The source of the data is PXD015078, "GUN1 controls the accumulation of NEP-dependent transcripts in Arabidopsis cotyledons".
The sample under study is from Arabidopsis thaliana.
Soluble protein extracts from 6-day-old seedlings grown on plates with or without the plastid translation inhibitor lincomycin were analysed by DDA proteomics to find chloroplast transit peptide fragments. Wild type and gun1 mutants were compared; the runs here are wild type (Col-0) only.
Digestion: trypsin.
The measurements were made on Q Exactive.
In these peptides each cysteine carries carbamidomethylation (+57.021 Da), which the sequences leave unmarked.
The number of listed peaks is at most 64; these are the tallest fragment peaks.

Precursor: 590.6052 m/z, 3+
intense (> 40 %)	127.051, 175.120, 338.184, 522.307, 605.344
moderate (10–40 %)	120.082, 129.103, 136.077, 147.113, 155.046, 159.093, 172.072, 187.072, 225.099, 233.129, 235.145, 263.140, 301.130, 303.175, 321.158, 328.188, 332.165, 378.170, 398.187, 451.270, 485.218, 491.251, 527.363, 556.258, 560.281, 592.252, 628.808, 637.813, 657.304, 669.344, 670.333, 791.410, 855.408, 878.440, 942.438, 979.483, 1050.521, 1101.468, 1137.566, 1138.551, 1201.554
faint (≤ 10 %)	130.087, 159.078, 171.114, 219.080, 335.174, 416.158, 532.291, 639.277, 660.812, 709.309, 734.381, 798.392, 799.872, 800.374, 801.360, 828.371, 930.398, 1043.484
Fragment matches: imm. Y 136.077, b2-NH3 155.046, internal SA 159.078, b2 172.072, y1 175.120, internal GE 187.072, internal M[Oxidation]A 219.080, internal HS 225.099, internal YH 301.130, y5-CH4SO^2 303.175, y2-NH3 321.158, internal M[Oxidation]AI 332.165, y5^2 335.174, y2 338.184, internal PYH 398.187, y3 451.270, internal PYHS 485.218, y4 522.307, internal PYHSA 556.258, y5-CH4SO 605.344, internal PYHSAT 657.304, y12-H2O^2 660.812, y5 669.344, b7-H2O 709.309, y7-CH4SO 791.410, y6 798.392, y14^2 799.872, a8 800.374, b8 828.371, y7 855.408, y8-CH4SO 878.440, y8 942.438, y9 1043.484, y10-CH4SO 1050.521, b11 1101.468, y11-CH4SO 1137.566, y11 1201.554
Ranked matches:
  GNPYHSATSGEM[Oxidation]AIYR (firm, 99%)
PTMs: oxidation on M12
Chemical formula: C75H112N22O26S
Precursor error: +5.6 ppm
Intensity explained: 66%